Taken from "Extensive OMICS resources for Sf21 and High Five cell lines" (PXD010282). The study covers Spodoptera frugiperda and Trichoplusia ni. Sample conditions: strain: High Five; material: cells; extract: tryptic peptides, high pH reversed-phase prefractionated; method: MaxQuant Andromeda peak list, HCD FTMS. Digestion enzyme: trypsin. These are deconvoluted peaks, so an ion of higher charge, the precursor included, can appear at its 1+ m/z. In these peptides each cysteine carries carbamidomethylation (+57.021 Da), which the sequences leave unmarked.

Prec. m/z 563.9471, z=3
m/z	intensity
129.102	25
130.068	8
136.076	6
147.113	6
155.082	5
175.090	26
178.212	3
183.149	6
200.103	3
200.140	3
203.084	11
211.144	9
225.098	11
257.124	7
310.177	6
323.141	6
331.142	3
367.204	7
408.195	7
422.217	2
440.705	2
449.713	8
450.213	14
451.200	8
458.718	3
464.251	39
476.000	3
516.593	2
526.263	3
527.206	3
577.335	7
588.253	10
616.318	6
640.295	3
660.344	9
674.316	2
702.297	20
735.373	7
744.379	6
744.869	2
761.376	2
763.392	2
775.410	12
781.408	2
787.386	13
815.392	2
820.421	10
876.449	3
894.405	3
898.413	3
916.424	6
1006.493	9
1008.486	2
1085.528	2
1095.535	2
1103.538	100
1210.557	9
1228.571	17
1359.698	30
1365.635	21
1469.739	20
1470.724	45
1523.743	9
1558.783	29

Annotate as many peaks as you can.
129.10 = y1-H2O; 136.08 = immonium Y; 147.11 = y1; 155.08 = internal PG; 175.09 = a2; 183.15 = internal LP-CO; 200.10 = internal AQ; 200.14 = internal AK; 203.08 = b2; 211.14 = internal LP; 257.12 = internal AQG; 310.18 = y2; 331.14 = b3; 367.20 = y3; 464.25 = y4; 527.21 = internal PGEGGE; 577.34 = y5; 616.32 = y12++; 735.37 = y15-H2O++; 744.38 = y15++; 763.39 = y7; 820.42 = y8; 1006.49 = y10; 1085.53 = y11-H2O; 1103.54 = y11; 1359.70 = y14; 1469.74 = y15-H2O; 1470.72 = y15-NH3; 1558.78 = y16

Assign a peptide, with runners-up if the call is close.
MAQGAKPGEGGELPGYK, 99%

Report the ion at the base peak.
The annotation at m/z 1103.538 is y11, which stands for the last 11 residues (PGEGGELPGYK), charge 1+.

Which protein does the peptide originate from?
glutamate synthase (NADH) (LOC118262156, A0A9R0EEA1, Spodoptera frugiperda), residues 965 to 981; the same sequence is also encoded elsewhere (other genes: 2).